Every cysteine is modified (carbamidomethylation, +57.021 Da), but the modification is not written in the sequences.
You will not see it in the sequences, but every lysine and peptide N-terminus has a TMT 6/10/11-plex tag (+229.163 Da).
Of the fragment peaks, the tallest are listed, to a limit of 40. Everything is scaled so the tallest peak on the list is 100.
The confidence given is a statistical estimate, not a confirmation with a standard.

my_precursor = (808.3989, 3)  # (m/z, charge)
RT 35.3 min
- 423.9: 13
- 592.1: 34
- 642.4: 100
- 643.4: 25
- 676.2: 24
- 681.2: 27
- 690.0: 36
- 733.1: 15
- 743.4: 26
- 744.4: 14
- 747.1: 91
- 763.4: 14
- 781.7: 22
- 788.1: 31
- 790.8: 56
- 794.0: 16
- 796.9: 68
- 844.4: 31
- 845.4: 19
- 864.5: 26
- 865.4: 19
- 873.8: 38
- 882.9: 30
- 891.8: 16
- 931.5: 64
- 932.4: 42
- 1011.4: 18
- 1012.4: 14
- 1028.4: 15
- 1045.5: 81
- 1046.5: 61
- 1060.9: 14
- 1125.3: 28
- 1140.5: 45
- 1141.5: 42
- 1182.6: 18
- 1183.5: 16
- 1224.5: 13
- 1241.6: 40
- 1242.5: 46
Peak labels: 743.4 is y6+; 844.4 is y7+; 931.5 is y8+; 1045.5 is y9+; 1182.6 is y10+; 592.1 is y10++; 763.4 is b4+; 864.5 is b5+; 1011.4 is b6+; 1140.5 is b7+; 1241.6 is b8+; 690.0 is b9++; 747.1 is b10++; 790.8 is b11++; 891.8 is b13++; 1060.9 is b16++; 1125.3 is b17++; 1028.4 is y9-NH3+; 1224.5 is b8-NH3+; 642.4 is y5+ or y11++; 744.4 is y6+ 13C; 845.4 is y7+ 13C; 932.4 is y8+ 13C; 1012.4 is b6+ 13C; 1046.5 is y9+ 13C; 1183.5 is y10+ 13C
Peptide: QYNQTFETHNSTTPLQER
Posterior probability: 99%
Share of listed intensity explained: 69% | Backbone bonds with an ion: 12 of 17 | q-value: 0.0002 | Protein: Centromere protein N (CENPN, Q96H22) | Location: 208-225 | Species: Homo sapiens | Observed mass: 2422.175 Da | Order not shown by the fragments: Q1-Q4, P14-Q16

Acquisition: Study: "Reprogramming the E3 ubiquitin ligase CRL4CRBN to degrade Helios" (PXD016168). The sample was taken from Homo sapiens. Sample conditions: run type: fraction series; strain: Jurkat; material: cells; health: T-cell acute lymphoblastic leukemia cell line; time: 4 hours; tmt channels: vehicle (DMSO) x3, ALV1 1 µM, ALV2 1 µM; fraction: 5. The proteins had been digested by trypsin. The instrument in this experiment was Orbitrap Fusion Lumos; ions were fragmented by CID. Expect fragment mass errors of up to 0.5 m/z.